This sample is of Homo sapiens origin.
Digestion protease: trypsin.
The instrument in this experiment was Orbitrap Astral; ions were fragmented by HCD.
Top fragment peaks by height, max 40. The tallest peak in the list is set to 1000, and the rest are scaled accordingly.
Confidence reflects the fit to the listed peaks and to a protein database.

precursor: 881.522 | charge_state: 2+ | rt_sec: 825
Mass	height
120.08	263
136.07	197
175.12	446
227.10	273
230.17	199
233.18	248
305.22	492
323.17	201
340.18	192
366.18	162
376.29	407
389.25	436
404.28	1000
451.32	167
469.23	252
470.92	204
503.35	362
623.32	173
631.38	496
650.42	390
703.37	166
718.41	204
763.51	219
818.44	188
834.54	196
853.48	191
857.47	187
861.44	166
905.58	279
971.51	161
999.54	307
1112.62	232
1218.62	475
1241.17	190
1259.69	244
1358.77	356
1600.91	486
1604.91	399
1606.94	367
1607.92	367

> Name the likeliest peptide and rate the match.
(+304.21)-VVFIAAPELETLR - high, 99%

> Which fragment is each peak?
175.12: y1 +R; 389.25: y3 +TL; 631.38: y5 +LE; 857.47: y7 +PE; 999.54: y9 +AA; 1112.62: y10 +I; 1259.69: y11 +F; 1358.77: y12 +V; 404.28: b1 +(+304.21)-V; 503.35: b2 +V; 650.42: b3 +F; 763.51: b4 +I; 834.54: b5 +A; 905.58: b6 +A; 376.29: a1; 227.10: int PE; 340.18: int PEL; 469.23: int PELE; 120.08: imm(F); 305.22: intact tag

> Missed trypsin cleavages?
No.

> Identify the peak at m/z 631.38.
Ion: y5. m/z: 631.38. Corresponds to the last 5 residues (LETLR), charge 1+.

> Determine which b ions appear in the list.
b1, b2, b3, b4, b5 and b6.

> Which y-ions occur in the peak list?
y1, y3, y5, y7, y9, y10, y11 and y12.